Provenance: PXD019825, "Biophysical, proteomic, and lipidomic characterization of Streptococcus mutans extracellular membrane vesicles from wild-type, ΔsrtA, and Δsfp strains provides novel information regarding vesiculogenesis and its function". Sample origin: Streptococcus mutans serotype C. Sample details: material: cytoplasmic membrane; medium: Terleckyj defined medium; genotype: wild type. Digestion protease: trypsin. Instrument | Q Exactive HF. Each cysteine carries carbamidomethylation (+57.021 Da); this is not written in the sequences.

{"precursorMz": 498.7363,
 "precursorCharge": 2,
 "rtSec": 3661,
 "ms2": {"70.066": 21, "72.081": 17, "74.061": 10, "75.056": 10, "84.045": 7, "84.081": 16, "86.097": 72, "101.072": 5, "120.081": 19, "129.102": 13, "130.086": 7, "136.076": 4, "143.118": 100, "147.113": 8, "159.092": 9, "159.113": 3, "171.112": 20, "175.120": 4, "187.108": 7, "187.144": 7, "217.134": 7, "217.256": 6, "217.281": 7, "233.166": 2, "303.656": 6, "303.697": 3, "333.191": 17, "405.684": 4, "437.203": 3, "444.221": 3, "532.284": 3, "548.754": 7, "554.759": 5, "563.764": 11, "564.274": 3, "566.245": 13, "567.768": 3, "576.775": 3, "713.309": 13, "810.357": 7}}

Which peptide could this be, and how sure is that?
1. VSPFEMMR (0.99)

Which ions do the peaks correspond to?
immonium P (70.066); immonium F (120.081); immonium V (72.081); y5 (713.309); y4 (566.245); immonium E-18 (84.045); y6 (810.357); b2 (187.108); y1 (175.120); y6^2+ (405.684); y3 (437.203); a2 (159.113)